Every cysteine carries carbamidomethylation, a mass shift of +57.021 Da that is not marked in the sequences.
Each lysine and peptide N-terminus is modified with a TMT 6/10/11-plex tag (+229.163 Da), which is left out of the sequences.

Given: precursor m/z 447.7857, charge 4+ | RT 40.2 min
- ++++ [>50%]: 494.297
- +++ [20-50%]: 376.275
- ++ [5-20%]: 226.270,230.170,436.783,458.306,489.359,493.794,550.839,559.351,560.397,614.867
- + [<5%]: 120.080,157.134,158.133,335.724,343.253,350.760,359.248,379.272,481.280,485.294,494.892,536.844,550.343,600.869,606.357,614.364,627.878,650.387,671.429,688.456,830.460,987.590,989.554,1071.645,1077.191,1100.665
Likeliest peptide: LKGDDLQAIK [0.99]
PTMs: only the fixed ones; Chemical formula: C72[13C]12H145N16[15N]3O22; Precursor error: +0.7 ppm; Residues whose order the peaks leave open: none
Fragment assignments: 494.297 (b5++) | 376.275 (y1) | 560.397 (y3) | 550.839 (b6++) | 489.359 (y2) | 436.783 (b4++) | 614.867 (b7++) | 230.170 (cleaved tag) | 350.760 (b2++) | 671.429 (y4-NH3) | 343.253 (b1) | 987.590 (b5) | 379.272 (b3++) | 606.357 (b7-NH3++) | 359.248 (y1-NH3) | 485.294 (b5-H2O++) | 1100.665 (b6) | 688.456 (y4) | 650.387 (b8++)

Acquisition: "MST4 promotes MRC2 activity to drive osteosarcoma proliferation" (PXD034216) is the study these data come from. Derived from Homo sapiens. For digestion, trypsin was used. How were the spectra acquired? On Orbitrap Fusion, using HCD.